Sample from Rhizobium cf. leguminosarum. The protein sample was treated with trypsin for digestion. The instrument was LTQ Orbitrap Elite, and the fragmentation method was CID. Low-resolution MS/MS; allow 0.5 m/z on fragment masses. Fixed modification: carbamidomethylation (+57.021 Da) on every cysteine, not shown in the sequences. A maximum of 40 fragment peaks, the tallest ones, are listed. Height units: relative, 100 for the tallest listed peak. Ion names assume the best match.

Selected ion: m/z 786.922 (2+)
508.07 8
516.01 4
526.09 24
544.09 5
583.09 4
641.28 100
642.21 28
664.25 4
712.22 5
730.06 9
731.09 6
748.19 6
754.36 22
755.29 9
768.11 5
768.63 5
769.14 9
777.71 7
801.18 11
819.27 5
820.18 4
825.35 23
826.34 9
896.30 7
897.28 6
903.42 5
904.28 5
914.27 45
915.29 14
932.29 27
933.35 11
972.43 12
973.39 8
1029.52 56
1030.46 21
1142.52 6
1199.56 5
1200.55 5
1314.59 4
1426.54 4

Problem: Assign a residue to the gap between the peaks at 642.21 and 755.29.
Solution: Taking the difference yields 113.08, in agreement with leucine or isoleucine (L/I), residue mass 113.08.

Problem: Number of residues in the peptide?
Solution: The peptide has 17 residues.

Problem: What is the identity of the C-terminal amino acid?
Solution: That is lysine (K).

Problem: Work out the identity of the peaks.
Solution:
642.21 → y_6
755.29 → y_7 +I
826.34 → y_8 +A
1030.46 → y_10 +GF
1314.59 → y_13 +NGI
1426.54 → b_16
526.09 → b_7-NH3
583.09 → b_8-NH3
801.18 → b_10-NH3
914.27 → b_11-NH3
903.42 → a_11
730.06 → y_15^2+ or b_9-NH3
777.71 → p-H2O^2+
915.29 → b_11-NH3 M+1

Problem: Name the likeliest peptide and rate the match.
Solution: GGGSNGIGFAIPADLVK
Reliability: 99%